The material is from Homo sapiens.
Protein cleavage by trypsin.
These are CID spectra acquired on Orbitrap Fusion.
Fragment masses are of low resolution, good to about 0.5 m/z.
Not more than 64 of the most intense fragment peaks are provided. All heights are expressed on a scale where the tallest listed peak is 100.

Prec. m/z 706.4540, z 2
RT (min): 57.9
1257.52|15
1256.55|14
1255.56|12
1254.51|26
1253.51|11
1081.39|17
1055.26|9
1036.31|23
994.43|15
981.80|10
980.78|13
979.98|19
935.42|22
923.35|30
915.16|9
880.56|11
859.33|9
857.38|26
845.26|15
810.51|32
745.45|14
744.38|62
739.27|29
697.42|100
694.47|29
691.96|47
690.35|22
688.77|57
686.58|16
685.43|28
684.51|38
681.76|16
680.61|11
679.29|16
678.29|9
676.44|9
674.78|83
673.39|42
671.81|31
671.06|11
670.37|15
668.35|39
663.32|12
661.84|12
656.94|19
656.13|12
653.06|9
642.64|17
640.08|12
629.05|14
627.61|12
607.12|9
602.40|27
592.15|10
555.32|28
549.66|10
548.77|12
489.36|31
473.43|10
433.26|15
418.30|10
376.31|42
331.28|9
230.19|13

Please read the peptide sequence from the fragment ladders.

Since the precursor at m/z 706.4540 has charge 2+, its neutral mass is 1410.893 Da.

y fragments, read from the C-terminus, starting with one water and one proton (19.018):
y1 376.31: +357.29 = K(+229.16)
y2 489.36: +113.05 = L/I
y3 602.40: +113.04 = L/I
y4 673.39: +70.99 = A
y5 744.38: +70.99 = A
y6 857.38: +113.00 = L/I
y7 994.43: +137.05 = H
From the last y ion to the intact peptide (MH+): 417.47 = a gap, perhaps G + M, or S + T, after taking off the terminal +229.16

b ladder (N-terminus first), start = proton (1.007):
b1 331.28: +330.27 = T with the terminal +229.16
b2 418.30: +87.02 = S
b3 555.32: +137.02 = H
b4 668.35: +113.03 = L/I
b5 739.27: +70.92 = A
b6 810.51: +71.24 = A
b7 923.35: +112.84 = L/I
From the last b ion up to MH+ less water: 470.54 = a gap, perhaps K(+229.16) + L/I

The match is the peptide (+229.16)-TSHLAALLK(+229.16). Its calculated mass is 1410.896 Da. Caveat: nothing in these steps tells L from I.

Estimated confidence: 99%
Fragment matches: 376.31: y1 | 489.36: y2 | 602.40: y3 | 673.39: y4 | 744.38: y5 | 857.38: y6 | 994.43: y7 | 331.28: b1 | 418.30: b2 | 555.32: b3 | 668.35: b4 | 739.27: b5 | 810.51: b6 | 923.35: b7 | 697.42: parent-H2O++ | 745.45: y5 13C